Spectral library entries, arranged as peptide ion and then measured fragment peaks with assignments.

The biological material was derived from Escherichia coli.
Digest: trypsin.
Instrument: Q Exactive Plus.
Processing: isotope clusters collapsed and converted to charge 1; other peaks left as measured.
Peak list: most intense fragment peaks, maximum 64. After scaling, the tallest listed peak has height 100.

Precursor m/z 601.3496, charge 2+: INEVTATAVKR
107.744	6
115.271	6
129.102	54
134.459	5
157.133	12
158.482	14
175.119	10 [y1]
228.134	17 [b2]
229.975	5
244.093	13 [internal NE]
328.373	7
353.273	7
357.175	53 [b3]
451.668	7
502.579	14
520.531	6
532.468	6
544.806	32 [y10++]
574.366	8 [y5]
638.953	7
645.407	17 [y6]
689.314	7
746.451	100 [y7]
753.365	15
778.653	9
790.350	7
809.894	11
845.512	38 [y8]
960.460	10
974.566	9 [y9]
1074.501	22
Probability correct: 0.99

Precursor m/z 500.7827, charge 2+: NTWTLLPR
104.053	1
119.049	6
120.081	3
126.055	2
129.065	7
129.102	6
130.065	11
132.081	1
143.082	14
158.556	2
159.065	2
159.092	37 [imm W]
170.093	1
171.076	16
175.119	8 [y1]
187.086	1
187.144	1 [internal TL-CO]
188.103	29 [a2]
198.087	3 [b2-H2O]
199.071	1 [b2-NH3]
200.139	2
215.139	1 [internal TL]
216.098	22 [b2]
255.145	9 [y2-NH3]
260.139	6 [internal TW-CO]
270.125	1 [internal TW-H2O]
272.171	21 [y2]
288.133	7 [internal TW]
356.167	1
357.154	7
375.716	2
384.166	5 [b3-H2O]
384.725	4 [y6-NH3++]
385.256	18 [y3]
402.178	4 [b3]
434.756	6 [y7-H2O++]
485.215	2 [b4-H2O]
486.198	2 [b4-NH3]
491.777	7 [prec-H2O++]
492.272	2 [prec-NH3++]
498.339	33 [y4]
556.733	1
599.387	100 [y5]
604.263	2
634.208	1
660.369	2
767.453	3 [y6-H2O]
768.443	2 [y6-NH3]
785.466	90 [y6]
886.504	2
896.504	10
937.523	9
Probability correct: 0.99